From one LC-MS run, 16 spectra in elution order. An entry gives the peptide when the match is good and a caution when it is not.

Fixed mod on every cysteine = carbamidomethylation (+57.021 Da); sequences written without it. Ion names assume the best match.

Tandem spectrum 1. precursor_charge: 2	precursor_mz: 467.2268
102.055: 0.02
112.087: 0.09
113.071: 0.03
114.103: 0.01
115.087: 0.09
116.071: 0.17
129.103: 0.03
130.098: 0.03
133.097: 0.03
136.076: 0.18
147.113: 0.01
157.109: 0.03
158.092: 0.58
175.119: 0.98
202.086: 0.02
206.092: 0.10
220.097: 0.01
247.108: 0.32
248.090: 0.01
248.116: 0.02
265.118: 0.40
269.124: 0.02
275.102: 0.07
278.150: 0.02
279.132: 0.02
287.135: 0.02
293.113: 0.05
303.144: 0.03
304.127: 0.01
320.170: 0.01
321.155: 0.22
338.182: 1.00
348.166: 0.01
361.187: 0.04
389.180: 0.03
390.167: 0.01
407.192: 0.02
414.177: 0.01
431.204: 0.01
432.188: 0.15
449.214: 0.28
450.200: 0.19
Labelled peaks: nothing assigned
Call: none found

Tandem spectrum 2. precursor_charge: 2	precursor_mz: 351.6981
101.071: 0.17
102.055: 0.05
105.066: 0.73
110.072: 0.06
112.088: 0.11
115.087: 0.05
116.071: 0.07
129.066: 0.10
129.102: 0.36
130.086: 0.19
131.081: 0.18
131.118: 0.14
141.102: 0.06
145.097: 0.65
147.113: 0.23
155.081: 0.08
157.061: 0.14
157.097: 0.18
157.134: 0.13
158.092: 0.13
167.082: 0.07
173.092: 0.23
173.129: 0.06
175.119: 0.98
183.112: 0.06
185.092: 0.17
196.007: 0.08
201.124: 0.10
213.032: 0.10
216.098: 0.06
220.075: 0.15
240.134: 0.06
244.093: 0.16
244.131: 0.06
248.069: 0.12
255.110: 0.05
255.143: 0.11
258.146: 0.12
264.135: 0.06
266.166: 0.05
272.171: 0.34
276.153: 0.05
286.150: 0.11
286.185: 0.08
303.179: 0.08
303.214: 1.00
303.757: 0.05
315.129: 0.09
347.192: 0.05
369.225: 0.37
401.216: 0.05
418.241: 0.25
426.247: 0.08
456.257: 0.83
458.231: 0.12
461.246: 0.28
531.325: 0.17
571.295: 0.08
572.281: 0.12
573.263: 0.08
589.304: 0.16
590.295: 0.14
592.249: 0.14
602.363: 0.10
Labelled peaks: nothing assigned
Call: no reliable match

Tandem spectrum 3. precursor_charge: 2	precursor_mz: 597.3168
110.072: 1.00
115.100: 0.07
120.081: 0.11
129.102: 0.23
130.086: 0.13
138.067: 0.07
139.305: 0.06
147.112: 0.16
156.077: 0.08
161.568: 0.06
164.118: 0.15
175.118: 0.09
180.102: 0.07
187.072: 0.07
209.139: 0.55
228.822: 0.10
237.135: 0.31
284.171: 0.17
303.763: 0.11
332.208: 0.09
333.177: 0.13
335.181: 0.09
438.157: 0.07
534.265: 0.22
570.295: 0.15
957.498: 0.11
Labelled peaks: 147.112 (y(1) +K); 284.171 (y(2) +H); 957.498 (y(8)); 237.135 (b(2) +HV); 129.102 (y(1)-H2O); 130.086 (y(1)-NH3); 332.208 (b(3)-H2O); 209.139 (a(2)); 110.072 (H immonium)
Call: HVITTQTEHK [likely, 75%]

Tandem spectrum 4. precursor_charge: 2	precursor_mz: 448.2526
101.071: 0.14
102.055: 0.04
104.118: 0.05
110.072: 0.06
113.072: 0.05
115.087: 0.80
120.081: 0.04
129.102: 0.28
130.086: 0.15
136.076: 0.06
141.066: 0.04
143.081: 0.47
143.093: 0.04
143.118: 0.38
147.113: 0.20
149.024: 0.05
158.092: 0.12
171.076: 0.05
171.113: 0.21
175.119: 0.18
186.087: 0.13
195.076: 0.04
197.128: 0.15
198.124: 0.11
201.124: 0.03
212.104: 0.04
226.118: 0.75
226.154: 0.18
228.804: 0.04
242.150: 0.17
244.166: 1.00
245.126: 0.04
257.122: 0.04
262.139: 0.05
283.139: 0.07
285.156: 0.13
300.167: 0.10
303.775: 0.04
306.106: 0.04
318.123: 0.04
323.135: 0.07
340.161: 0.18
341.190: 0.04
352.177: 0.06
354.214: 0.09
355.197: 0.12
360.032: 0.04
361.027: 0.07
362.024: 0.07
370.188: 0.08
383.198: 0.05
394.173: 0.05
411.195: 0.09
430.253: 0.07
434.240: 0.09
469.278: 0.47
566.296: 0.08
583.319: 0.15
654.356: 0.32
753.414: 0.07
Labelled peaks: 147.113 (y(1) +K); 244.166 (y(2) +P); 469.278 (y(4) +PQ); 583.319 (y(5) +N); 226.154 (b(2) +KP); 129.102 (y(1)-H2O); 130.086 (y(1)-NH3); 354.214 (y(3)-H2O); 355.197 (y(3)-NH3); 566.296 (y(5)-NH3); 340.161 (int. NPQ); 101.071 (Q immonium)
Call: KPSNPQPK [long shot, 25%]; or KPSNQPPK [long shot, 25%]
Two adjacent residues could be the other way round.

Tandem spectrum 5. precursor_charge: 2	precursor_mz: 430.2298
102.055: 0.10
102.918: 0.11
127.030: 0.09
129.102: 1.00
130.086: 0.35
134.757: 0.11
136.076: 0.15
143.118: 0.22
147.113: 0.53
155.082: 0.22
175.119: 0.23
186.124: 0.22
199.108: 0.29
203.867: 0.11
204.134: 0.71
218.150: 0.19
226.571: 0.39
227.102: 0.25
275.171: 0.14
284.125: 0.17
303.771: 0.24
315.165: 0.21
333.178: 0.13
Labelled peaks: nothing assigned
Call: none found

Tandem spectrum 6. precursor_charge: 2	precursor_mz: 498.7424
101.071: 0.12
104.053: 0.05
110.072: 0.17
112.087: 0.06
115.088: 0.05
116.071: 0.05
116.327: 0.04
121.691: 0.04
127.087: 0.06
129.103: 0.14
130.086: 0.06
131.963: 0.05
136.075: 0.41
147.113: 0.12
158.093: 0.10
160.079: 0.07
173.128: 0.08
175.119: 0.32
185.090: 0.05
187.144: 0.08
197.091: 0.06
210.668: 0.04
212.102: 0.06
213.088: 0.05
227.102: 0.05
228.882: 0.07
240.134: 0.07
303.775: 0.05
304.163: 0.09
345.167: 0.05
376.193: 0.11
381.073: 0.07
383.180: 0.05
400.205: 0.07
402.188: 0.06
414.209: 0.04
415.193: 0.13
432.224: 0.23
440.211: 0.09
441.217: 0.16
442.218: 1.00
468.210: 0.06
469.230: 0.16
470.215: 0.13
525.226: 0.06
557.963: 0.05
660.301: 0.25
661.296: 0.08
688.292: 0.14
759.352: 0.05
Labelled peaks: 175.119 (y(1) +R); 304.163 (y(2) +E); 432.224 (y(3) +Q); 158.093 (y(1)-NH3); 414.209 (y(3)-H2O); 415.193 (y(3)-NH3); 101.071 (Q immonium); 104.053 (M immonium); 112.087 (R-NH3 immonium)
Call: KTM(ox)TSQER [toss-up, 50%]

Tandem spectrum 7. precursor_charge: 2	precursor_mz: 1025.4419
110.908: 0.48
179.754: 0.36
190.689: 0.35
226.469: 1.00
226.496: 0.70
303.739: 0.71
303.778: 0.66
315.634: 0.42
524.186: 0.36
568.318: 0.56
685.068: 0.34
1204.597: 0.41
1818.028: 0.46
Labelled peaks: 568.318 (y(6)); 1204.597 (y(12))
Call: NDDDDDRPSPPEEPAAGPR [toss-up, 60%]

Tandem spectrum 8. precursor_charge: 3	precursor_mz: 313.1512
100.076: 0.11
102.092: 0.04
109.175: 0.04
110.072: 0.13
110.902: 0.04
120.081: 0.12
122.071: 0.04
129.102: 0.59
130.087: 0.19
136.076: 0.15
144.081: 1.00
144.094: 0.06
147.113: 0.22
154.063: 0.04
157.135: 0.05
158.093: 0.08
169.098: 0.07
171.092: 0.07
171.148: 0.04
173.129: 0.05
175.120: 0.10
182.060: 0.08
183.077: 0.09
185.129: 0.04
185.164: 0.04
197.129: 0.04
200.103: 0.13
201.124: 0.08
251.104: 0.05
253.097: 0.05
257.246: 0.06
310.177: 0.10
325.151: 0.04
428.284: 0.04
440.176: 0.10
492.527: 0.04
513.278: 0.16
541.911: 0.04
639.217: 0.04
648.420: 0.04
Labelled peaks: nothing assigned
Call: unidentified

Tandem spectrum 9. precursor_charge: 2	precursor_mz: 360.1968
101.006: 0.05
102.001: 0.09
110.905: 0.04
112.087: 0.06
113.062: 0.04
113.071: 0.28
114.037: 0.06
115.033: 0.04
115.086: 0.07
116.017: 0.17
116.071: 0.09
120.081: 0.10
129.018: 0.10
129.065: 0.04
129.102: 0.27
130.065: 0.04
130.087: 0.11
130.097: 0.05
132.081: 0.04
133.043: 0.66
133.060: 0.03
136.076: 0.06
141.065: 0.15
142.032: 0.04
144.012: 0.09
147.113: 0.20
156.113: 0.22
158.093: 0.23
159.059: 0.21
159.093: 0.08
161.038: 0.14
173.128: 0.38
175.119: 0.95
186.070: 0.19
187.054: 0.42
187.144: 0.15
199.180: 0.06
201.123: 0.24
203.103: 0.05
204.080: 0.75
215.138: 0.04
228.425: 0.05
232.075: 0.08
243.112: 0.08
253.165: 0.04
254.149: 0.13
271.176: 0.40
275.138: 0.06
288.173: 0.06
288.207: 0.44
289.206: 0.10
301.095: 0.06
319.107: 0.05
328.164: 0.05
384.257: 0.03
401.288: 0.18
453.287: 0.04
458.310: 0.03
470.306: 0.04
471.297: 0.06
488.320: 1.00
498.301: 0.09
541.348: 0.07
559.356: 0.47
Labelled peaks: nothing assigned
Call: unknown

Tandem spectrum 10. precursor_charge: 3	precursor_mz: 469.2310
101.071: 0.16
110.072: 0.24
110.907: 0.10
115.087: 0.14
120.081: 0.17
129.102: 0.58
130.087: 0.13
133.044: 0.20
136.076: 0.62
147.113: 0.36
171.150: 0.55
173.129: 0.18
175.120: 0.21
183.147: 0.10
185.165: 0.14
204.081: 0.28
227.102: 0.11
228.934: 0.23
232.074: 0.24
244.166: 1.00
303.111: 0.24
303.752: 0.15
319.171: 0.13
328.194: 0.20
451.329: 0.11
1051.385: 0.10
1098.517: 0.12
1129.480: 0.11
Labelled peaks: nothing assigned
Call: no reliable match

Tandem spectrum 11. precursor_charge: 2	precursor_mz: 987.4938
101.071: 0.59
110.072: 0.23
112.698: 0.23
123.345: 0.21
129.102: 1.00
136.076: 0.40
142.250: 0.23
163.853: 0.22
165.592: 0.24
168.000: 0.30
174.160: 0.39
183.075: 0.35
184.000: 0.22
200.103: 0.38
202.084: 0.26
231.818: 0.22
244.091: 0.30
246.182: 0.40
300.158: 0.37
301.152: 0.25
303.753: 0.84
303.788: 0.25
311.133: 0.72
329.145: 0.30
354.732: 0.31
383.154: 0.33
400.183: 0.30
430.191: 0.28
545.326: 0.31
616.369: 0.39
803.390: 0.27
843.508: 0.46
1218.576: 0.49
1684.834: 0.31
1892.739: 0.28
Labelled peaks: 246.182 (y(2) +VK); 545.326 (y(5) +AEV); 616.369 (y(6) +A); 843.508 (y(8) +VQ); 329.145 (b(3) +EAQ); 129.102 (y(1)-H2O); 183.075 (b(2)-H2O); 311.133 (b(3)-H2O); 301.152 (a(3)); 300.158 (int. AEV); 400.183 (int. QAAE); 430.191 (int. SNEV); 101.071 (Q immonium)
Call: EAQSNVATSNEVQAAEVVK [very likely, 90%]
Calculated monoisotopic mass: 1972.9702 Da
Taxon: Drosophila melanogaster

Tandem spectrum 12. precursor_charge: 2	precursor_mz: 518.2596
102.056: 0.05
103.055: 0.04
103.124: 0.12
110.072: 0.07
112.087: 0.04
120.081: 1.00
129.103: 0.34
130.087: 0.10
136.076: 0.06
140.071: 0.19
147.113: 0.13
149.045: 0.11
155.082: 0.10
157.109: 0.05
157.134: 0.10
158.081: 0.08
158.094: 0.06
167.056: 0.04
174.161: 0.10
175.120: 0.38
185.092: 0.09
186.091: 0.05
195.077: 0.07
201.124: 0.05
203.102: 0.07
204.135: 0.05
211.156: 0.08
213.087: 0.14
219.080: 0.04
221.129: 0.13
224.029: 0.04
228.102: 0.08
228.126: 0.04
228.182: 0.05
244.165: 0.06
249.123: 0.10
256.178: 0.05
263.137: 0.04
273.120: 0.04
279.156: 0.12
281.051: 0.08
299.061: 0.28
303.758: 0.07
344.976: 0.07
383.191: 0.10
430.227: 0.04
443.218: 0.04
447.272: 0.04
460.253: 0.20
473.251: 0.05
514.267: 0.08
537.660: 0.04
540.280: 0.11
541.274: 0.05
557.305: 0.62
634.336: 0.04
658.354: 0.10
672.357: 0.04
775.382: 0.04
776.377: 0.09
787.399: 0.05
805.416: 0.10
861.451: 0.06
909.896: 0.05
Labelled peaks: 175.120 (y(1) +R); 460.253 (y(4) +GLD); 557.305 (y(5) +P); 279.156 (y(5)(2+)); 658.354 (y(6) +T); 805.416 (y(7) +F); 157.109 (y(1)-H2O); 158.094 (y(1)-NH3); 273.120 (y(2)-NH3); 540.280 (y(5)-NH3); 213.087 (b(2)-H2O); 102.056 (a(1)); 203.102 (a(2)); 155.082 (int. PG); 221.129 (int. TF-CO); 249.123 (int. TF); 383.191 (int. PGLD); 112.087 (R-NH3 immonium); 120.081 (F immonium)
Call: ETFTPGLDR [very likely, 90%]
Calculated monoisotopic mass: 1034.5033 Da

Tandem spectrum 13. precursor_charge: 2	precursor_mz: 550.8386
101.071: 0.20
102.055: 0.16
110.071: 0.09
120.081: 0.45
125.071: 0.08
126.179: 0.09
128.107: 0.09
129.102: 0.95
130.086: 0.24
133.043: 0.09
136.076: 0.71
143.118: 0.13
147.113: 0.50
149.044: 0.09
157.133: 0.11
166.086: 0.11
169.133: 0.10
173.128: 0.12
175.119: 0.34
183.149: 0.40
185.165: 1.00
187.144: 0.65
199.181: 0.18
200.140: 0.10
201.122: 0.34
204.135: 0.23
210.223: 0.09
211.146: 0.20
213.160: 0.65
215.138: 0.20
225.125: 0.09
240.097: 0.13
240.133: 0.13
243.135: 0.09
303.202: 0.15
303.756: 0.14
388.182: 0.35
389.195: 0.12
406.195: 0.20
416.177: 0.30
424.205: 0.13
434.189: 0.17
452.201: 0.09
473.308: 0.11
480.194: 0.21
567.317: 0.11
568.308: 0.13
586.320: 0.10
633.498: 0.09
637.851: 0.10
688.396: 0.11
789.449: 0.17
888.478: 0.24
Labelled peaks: 147.113 (y(1) +K); 204.135 (y(2) +G); 303.202 (y(3) +V); 473.308 (y(5) +GL); 688.396 (y(8) +GGT); 789.449 (y(9) +T); 213.160 (b(2) +VL); 129.102 (y(1)-H2O); 130.086 (y(1)-NH3); 185.165 (a(2))
Call: VLVTGGTGLVGK [very likely, 95%]
Calculated monoisotopic mass: 1099.6601 Da
Taxon: Drosophila melanogaster

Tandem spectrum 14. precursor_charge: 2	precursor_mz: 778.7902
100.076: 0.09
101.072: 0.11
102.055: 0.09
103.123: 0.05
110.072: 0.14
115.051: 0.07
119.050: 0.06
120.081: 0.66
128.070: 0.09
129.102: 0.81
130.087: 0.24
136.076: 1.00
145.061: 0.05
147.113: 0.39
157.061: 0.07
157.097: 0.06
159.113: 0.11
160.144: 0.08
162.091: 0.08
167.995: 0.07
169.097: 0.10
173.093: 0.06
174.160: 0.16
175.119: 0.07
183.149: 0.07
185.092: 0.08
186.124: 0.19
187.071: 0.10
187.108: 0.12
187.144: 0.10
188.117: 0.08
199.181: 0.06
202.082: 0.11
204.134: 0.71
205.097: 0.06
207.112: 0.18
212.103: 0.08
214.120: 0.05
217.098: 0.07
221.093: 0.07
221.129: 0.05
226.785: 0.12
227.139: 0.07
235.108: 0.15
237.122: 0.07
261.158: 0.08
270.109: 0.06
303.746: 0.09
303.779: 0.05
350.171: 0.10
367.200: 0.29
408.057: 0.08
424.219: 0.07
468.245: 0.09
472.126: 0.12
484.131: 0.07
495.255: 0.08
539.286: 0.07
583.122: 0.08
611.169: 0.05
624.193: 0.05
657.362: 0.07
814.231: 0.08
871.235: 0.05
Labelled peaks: nothing assigned
Call: no reliable match

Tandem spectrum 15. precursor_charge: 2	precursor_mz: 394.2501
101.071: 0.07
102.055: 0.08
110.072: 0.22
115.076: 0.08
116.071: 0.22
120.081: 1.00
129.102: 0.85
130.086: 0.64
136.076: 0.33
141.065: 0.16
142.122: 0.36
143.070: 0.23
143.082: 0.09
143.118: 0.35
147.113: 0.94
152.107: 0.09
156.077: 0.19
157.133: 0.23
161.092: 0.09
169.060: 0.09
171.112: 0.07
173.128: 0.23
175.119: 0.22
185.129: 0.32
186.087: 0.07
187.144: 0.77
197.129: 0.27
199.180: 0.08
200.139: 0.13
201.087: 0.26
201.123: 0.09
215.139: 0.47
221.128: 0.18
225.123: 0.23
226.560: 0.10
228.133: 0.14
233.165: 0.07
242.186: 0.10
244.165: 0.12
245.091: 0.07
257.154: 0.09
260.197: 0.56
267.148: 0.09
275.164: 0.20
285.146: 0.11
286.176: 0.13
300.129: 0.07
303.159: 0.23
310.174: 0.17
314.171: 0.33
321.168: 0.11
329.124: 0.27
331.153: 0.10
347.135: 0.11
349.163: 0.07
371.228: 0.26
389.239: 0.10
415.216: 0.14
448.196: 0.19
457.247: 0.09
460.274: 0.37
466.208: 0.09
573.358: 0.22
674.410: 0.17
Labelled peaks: 147.113 (y(1) +K); 260.197 (y(2) +L); 389.239 (y(3) +E); 460.274 (y(4) +A); 573.358 (y(5) +I); 674.410 (y(6) +T); 215.139 (b(2) +IT); 129.102 (y(1)-H2O); 130.086 (y(1)-NH3); 242.186 (y(2)-H2O); 371.228 (y(3)-H2O); 197.129 (b(2)-H2O); 187.144 (a(2)); 286.176 (int. TIA); 314.171 (int. IAE); 415.216 (int. TIAE); 102.055 (E immonium)
Call: ITIAELK [toss-up, 50%]; or ITLAELK [toss-up, 50%]
I/L variants: identical fragment masses.

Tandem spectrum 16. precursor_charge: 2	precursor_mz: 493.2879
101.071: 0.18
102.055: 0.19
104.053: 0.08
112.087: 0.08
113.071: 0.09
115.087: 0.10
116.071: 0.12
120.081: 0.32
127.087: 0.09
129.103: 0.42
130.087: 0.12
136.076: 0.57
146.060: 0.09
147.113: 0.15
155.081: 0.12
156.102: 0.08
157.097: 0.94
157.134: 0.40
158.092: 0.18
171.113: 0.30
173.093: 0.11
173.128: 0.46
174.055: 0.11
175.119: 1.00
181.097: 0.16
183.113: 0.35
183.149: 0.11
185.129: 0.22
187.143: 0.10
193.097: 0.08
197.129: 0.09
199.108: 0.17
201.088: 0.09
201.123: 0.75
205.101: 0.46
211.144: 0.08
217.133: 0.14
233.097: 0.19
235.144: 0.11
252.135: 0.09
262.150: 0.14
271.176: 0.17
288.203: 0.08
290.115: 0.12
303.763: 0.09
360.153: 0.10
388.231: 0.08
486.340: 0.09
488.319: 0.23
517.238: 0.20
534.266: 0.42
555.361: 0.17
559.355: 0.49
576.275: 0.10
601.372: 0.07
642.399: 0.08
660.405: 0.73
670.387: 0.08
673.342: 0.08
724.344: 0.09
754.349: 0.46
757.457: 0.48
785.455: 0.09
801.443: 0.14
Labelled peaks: 175.119 (y(1) +R); 288.203 (y(2) +L); 488.319 (y(4) +SL); 559.355 (y(5) +A); 660.405 (y(6) +T); 757.457 (y(7) +P); 158.092 (y(1)-NH3); 271.176 (y(2)-NH3); 642.399 (y(6)-H2O); 102.055 (a(1)); 201.123 (a(2)); 112.087 (R-NH3 immonium)
Call: EVPTASLLR [very likely, 90%]
Calculated monoisotopic mass: 984.5604 Da

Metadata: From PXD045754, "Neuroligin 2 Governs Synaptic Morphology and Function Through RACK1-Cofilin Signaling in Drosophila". This one is from Drosophila melanogaster. The sample: extract: affinity pull-down. The digestion used trypsin. Fragmentation by HCD; spectra measured on Q Exactive.